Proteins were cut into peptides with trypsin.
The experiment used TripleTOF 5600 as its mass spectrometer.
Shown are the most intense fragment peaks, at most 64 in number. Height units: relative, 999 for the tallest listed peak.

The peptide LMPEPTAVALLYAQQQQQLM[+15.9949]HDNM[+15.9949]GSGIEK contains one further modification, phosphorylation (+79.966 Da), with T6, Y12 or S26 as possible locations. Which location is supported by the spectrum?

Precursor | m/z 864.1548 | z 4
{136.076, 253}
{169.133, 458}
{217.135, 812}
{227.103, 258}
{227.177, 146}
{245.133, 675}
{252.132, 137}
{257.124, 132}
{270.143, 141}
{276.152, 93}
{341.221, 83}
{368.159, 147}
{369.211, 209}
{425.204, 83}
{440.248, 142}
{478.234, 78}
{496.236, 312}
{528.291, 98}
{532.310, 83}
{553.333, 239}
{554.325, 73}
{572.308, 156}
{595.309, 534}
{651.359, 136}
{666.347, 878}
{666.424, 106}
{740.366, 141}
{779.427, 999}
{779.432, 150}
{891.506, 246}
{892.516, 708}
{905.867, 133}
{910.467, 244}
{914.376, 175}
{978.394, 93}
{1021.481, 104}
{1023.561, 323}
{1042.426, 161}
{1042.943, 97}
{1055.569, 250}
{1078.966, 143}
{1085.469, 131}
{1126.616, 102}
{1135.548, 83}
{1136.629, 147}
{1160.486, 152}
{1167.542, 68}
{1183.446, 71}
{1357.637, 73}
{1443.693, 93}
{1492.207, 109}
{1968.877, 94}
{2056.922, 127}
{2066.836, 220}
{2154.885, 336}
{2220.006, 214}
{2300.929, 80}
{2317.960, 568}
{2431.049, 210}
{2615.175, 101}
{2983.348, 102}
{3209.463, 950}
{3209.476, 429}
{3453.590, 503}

The site is S26: LMPEPTAVALLYAQQQQQLM[+15.9949]HDNM[+15.9949]GS[+79.9663]GIEK. What is seen for y15++ at 914.376, y17++ at 1042.426 and y18 at 2154.885 fits S26 and does not fit Y12. The signal assigned to b10 at 1023.561, y18 at 2154.885 and y19 at 2317.960 is compatible with S26 and not with T6.

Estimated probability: 99%
Labelled peaks: 276.152 -> y2, 1183.446 -> y10, 914.376 -> y15++, 978.394 -> y16++, 1042.426 -> y17++, 2154.885 -> y18, 2317.960 -> y19, 2431.049 -> y20, 2615.175 -> y22, 1357.637 -> y23++, 2983.348 -> y26, 1492.207 -> y26++, 3209.463 -> y28, 245.133 -> b2, 740.366 -> b7, 910.467 -> b9, 1023.561 -> b10, 1136.629 -> b11, 572.308 -> y6-H3PO4, 1085.469 -> y10-H3PO4, 905.867 -> y15-NH3++, 2066.836 -> y17-NH3, 2056.922 -> y18-H3PO4, 2220.006 -> y19-H3PO4, 2300.929 -> y19-NH3, 3209.476 -> b29-H3PO4, 217.135 -> a2, 3453.590 -> prec, 227.103 -> internal-PE, 227.177 -> internal-LL, 257.124 -> internal-QQ, 270.143 -> internal-PTA, 369.211 -> internal-PTAV, 425.204 -> internal-PEPT, 440.248 -> internal-PTAVA, 553.333 -> internal-PTAVAL, 595.309 -> internal-PEPTAV, 136.076 -> immonium Y